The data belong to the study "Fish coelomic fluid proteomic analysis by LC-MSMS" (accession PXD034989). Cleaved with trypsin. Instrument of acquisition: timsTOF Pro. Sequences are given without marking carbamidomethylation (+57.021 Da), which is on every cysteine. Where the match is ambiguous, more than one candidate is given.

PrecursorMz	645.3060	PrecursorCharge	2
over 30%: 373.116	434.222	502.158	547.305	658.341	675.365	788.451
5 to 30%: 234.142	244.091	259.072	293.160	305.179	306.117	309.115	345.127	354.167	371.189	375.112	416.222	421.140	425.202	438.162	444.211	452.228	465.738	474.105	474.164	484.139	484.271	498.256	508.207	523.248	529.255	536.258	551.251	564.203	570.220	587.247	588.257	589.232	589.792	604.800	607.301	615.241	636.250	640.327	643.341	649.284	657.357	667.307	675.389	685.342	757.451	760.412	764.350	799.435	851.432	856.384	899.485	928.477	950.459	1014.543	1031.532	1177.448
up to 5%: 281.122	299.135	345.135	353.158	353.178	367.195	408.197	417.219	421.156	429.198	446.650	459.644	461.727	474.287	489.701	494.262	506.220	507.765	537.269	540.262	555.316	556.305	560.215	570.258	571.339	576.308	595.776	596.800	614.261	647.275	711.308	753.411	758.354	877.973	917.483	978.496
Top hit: [Gln->pyro-Glu]-QM[Oxidation]NEIQIEASK
Posterior probability: 0.99
Molecular formula: C53H88N14O21S | Calculated mass: 1288.5969 Da | Matched intensity: 56% | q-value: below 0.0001 | Protein match: Leucine-rich repeat-containing protein DDB_G0290503 isoform X1 (LOC106569441, A0ABM3CUI0) | Residues the ladder does not order: S10-K11
Fragment annotation:
234.142 y2+
244.091 internal NE
259.072 b2+
305.179 y3+
309.115 b3-CH4SO+
353.178 internal EIQ-H2O
371.189 internal EIQ
373.116 b3+
434.222 y4+
438.162 b4-CH4SO+
474.164 a4+
484.271 internal EIQI
502.158 b4+
547.305 y5+
587.247 a5+
589.792 y10++
615.241 b5+
657.357 y6-H2O+
658.341 y6-NH3+
675.365 y6+
788.451 y7+
856.384 b7+
899.485 y8-H2O+
917.483 y8+
1031.532 y9+